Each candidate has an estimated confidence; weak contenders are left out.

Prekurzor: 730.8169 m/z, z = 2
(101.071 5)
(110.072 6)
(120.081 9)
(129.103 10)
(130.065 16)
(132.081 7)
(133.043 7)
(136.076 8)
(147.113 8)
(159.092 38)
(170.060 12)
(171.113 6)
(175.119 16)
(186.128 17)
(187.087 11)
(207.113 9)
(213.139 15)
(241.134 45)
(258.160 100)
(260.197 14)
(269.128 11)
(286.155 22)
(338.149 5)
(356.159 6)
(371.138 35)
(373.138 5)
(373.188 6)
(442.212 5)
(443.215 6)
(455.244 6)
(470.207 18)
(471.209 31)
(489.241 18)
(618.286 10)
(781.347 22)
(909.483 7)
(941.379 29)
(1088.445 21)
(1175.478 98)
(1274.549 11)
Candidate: WVSFC(+57.02)YEGQER (0.99)
Mass error: +0.1 ppm; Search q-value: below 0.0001; From protein: Uncharacterized protein (MXAN_6698, Q1CXQ8); Protein positions: 379-389; Species: Myxococcus xanthus; Order taken from the database: G8-E10
Peak assignments:
175.119: y1+
489.241: y4+
618.286: y5+
781.347: y6+
941.379: y7+
1088.445: y8+
1175.478: y9+
1274.549: y10+
286.155: b2+
373.188: b3+
258.160: a2+
101.071: imm. Q
120.081: imm. F
133.043: imm. C(cam)
136.076: imm. Y
159.092: imm. W

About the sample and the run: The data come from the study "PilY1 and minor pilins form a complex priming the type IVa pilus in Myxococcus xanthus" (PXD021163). This one is from Myxococcus xanthus DK 1622. The sample: strain: DK1622 derivative. The digest was prepared with trypsin. Mass spectrometer: Q Exactive.